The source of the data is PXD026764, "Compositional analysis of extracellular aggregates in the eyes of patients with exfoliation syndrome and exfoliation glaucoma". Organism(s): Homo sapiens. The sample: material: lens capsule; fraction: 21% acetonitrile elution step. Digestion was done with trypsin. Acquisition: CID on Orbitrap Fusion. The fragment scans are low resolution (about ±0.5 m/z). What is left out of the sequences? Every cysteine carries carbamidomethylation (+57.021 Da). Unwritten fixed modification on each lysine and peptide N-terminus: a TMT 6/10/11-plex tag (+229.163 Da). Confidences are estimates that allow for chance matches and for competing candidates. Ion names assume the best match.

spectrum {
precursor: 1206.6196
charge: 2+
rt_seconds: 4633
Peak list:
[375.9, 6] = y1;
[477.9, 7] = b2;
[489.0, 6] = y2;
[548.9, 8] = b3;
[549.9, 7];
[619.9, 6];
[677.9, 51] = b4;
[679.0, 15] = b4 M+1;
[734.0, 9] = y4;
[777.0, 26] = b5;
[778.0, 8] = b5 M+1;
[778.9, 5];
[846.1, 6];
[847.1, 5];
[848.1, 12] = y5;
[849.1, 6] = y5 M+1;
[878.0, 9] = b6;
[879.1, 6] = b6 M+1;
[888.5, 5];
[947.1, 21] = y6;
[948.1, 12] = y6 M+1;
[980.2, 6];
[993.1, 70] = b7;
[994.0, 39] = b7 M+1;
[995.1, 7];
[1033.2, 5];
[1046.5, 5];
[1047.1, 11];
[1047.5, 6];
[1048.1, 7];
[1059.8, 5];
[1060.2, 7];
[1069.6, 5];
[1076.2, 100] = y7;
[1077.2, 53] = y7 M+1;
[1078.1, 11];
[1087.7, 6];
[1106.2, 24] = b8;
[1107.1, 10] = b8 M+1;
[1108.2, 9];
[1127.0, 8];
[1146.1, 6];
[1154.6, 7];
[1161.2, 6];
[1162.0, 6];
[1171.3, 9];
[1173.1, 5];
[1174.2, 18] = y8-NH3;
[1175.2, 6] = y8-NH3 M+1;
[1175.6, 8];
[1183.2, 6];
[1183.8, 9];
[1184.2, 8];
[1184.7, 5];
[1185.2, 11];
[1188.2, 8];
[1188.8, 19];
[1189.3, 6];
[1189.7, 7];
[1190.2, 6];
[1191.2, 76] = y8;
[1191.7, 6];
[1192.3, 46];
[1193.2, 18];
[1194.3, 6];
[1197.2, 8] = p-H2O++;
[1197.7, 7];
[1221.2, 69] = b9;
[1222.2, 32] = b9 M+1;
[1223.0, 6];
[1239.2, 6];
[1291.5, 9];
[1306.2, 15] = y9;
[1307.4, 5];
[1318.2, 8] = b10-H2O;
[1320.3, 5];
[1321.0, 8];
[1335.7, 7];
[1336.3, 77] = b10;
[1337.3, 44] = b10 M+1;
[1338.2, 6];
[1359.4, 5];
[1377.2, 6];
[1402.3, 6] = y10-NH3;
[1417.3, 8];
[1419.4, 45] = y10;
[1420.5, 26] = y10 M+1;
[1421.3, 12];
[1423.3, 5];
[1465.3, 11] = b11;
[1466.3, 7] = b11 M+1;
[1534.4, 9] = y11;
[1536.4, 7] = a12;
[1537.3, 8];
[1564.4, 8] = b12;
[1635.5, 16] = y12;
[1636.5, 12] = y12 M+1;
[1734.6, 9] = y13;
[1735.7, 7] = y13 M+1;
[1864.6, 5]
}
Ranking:
* TFAEVTDLDN[Deamidated]EVNNMLK (0.95)
PTMs: deamidation on N10 | Formula: C99[13C]8H172N22[15N]2O36S | Calculated monoisotopic mass: 2411.2296 Da | Backbone bonds with an ion: 14 of 16 | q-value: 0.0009 | Taxon: Homo sapiens | Precursor neutral mass: 2411.225 Da | Order taken from the database: T1-F2, N14-M15